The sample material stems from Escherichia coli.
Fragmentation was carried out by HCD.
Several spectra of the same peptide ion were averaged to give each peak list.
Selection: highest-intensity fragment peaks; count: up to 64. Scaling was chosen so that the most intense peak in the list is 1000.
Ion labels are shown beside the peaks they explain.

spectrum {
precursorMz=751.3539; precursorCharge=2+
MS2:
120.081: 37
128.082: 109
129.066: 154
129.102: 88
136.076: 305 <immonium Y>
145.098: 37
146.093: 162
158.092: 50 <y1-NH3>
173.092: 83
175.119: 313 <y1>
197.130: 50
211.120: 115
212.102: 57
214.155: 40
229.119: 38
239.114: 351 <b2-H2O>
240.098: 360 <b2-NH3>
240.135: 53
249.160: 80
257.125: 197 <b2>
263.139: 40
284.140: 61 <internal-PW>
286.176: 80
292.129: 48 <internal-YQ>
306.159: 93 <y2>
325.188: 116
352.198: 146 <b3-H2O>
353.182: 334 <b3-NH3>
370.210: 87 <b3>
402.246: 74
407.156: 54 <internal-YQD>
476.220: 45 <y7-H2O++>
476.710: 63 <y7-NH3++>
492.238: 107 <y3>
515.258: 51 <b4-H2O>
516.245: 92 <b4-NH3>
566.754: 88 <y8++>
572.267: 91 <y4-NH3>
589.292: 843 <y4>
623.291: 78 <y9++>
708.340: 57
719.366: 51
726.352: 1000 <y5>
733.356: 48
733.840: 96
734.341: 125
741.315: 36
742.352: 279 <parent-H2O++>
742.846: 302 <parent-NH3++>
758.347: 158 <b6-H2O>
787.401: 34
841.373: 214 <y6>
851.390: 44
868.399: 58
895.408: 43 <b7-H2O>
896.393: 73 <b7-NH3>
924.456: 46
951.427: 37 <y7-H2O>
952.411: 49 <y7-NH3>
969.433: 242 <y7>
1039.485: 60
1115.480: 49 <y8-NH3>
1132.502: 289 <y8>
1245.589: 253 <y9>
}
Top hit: QQLYQDHPWMR (confidence 0.99)
Elemental formula: C67H96N20O18S | Calculated mass: 1500.6932 Da | Backbone bonds with an ion: 9 of 10 | Source protein: Respiratory nitrate reductase 2 alpha chain (narZ, P19319) | Species: Escherichia coli